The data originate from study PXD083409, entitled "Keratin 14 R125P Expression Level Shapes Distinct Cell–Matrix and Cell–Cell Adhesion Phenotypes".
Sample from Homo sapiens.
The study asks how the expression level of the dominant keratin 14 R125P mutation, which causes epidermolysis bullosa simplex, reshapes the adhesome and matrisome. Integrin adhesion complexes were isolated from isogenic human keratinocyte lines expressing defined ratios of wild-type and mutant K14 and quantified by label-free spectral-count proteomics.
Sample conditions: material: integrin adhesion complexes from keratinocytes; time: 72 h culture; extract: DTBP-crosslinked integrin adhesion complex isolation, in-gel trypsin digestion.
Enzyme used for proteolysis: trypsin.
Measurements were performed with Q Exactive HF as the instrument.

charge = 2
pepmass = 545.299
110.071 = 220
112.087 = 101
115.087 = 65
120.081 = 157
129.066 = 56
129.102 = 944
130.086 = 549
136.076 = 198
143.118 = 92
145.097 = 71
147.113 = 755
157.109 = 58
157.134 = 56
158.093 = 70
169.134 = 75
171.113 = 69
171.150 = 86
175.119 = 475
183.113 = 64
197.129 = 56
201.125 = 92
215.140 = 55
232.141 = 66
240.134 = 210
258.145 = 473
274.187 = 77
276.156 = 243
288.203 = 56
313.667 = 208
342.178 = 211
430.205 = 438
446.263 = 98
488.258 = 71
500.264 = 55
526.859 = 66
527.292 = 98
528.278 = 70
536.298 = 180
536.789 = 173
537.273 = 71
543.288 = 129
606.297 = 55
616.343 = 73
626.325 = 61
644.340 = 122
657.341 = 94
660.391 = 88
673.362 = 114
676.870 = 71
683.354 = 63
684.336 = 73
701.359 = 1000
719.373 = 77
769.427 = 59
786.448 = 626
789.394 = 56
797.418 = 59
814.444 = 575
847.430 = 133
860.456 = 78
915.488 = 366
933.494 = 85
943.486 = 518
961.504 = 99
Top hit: RSADLTGLEK - confident, 99%
Modified residues: none | Molecular formula: C45H80N14O17 | Cleavages seen: 7 of 9 | Protein: Laminin subunit beta-3 (LAMB3, Q13751) | Protein's organism: Homo sapiens | Specificity: one end was not made by the enzyme | Residues whose order the peaks leave open: S2-D4
What each peak is:
m/z 147.113: y1
m/z 276.156: y2
m/z 446.263: y4
m/z 660.391: y6
m/z 933.494: y9
m/z 430.205: b4
m/z 543.288: b5
m/z 644.340: b6
m/z 701.359: b7
m/z 814.444: b8
m/z 943.486: b9
m/z 129.102: y1-H2O
m/z 130.086: y1-NH3
m/z 258.145: y2-H2O
m/z 915.488: y9-H2O
m/z 626.325: b6-H2O
m/z 313.667: b6-H2O^2
m/z 683.354: b7-H2O
m/z 684.336: b7-NH3
m/z 342.178: b7-H2O^2
m/z 797.418: b8-NH3
m/z 616.343: a6
m/z 673.362: a7
m/z 786.448: a8
m/z 536.298: precursor-H2O^2
m/z 536.789: precursor-NH3^2
m/z 143.118: GL-CO internal
m/z 171.113: GL internal
m/z 197.129: LT-H2O internal
m/z 215.140: LT internal
m/z 112.087: Imm-R-NH3